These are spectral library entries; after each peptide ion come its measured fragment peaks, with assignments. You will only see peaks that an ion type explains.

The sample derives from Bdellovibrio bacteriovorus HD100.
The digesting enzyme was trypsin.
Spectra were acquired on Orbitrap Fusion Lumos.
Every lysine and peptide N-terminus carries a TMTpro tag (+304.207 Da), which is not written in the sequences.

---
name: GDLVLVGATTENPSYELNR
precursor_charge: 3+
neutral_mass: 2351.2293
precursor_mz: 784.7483
msms:
  305.215: 11  # whole tag
  402.248: 10  # y3
  477.263: 25  # b2
  531.283: 13  # y4
  590.348: 40  # b3
  689.415: 100  # b4
  802.503: 56  # b5
  878.441: 35  # y7
  901.571: 11  # b6
  992.482: 20  # y8
Est. probability: 99%

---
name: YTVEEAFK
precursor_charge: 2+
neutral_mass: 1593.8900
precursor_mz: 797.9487
msms:
  305.214: 82  # whole tag
  440.284: 38  # a1
  451.319: 71  # y1
  468.277: 92  # b1
  569.325: 64  # b2
  598.388: 70  # y2
  640.399: 15  # a3
  668.392: 66  # b3
  669.426: 73  # y3
  898.484: 17  # a5
  909.492: 11  # y5-18
  926.478: 100  # b5
  927.508: 57  # y5
  969.518: 19  # a6
  997.519: 87  # b6
  1026.580: 23  # y6
  1127.624: 53  # y7
  1144.595: 43  # b7
Est. probability: 99%

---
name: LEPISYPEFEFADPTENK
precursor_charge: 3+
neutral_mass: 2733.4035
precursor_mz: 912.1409
msms:
  120.080: 15  # imm. F
  136.075: 20  # imm. Y
  199.107: 15  # int PT
  219.112: 4  # int FA
  227.102: 42  # int EP
  249.123: 6  # int EF-28
  277.118: 18  # int EF
  305.214: 13  # whole tag
  334.139: 6  # int FAD
  374.170: 27  # int PEF
  390.165: 5  # int YPE
  418.297: 28  # b1
  424.185: 6  # int FEF
  437.751: 6  # y5-18^2+
  446.755: 41  # y5^2+
  451.319: 35  # y1
  503.212: 40  # int PEFE
  504.268: 4  # y6^2+
  519.345: 5  # a2
  547.340: 88  # b2
  565.362: 46  # y2
  644.391: 8  # b3
  650.280: 5  # int PEFEF
  676.393: 6  # y3-18
  677.380: 3  # y3-17
  694.404: 27  # y3
  721.317: 3  # int PEFEFA
  729.481: 14  # a4
  757.476: 51  # b4
  795.453: 20  # y4
  826.496: 44  # b5-18
  844.507: 55  # b5
  874.489: 9  # y5-18
  892.503: 100  # y5
  979.576: 19  # a6
  989.559: 51  # b6-18
  1007.566: 74  # b6
  1078.570: 12  # y7
  1225.630: 8  # y8
  1233.665: 15  # b8
  1380.735: 3  # b9
  1509.776: 4  # b10
Est. probability: 99%